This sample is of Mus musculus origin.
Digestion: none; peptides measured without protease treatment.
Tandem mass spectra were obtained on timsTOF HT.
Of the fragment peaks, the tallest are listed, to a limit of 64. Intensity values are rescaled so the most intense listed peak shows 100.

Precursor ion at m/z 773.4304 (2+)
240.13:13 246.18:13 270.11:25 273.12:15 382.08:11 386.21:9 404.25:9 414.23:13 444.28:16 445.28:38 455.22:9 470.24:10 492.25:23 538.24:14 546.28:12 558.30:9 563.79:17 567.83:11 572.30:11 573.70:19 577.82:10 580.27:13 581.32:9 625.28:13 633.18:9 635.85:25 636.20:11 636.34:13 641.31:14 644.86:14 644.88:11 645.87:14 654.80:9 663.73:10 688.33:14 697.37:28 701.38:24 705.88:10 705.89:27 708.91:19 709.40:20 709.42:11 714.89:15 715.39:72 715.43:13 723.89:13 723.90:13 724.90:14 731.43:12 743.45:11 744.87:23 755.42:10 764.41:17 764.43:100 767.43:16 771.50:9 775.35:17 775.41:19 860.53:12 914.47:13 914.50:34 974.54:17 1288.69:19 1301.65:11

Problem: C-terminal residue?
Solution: Residue: valine (V).

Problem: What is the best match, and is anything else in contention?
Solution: EKQSVDKVTSPTKV
Probability correct: 99%
Close rivals: n/a

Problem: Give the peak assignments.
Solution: 240.13: b2-H2O, 246.18: y2, 386.21: b3, 414.23: SPTK internal, 444.28: y4, 455.22: b4-H2O, 572.30: b5, 635.85: y12-H2O^2, 636.34: y12-NH3^2, 644.86: y12^2, 705.89: b13-H2O^2, 708.91: y13^2, 709.40: y13^2 13C, 714.89: b13^2, 731.43: y7, 764.43: prec-H2O^2, 914.50: b8, 974.54: y9, 1288.69: y12

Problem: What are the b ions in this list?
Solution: b3, b5, b8 and b13.

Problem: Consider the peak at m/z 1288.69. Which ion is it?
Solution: That peak, m/z 1288.69, is y12: the last 12 residues (QSVDKVTSPTKV), charge 1+.

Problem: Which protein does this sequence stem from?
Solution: Caldesmon 1 (Cald1, E9QA15), residues 755 to 768.

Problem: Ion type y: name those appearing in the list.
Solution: y2, y4, y7, y9, y12 and y13.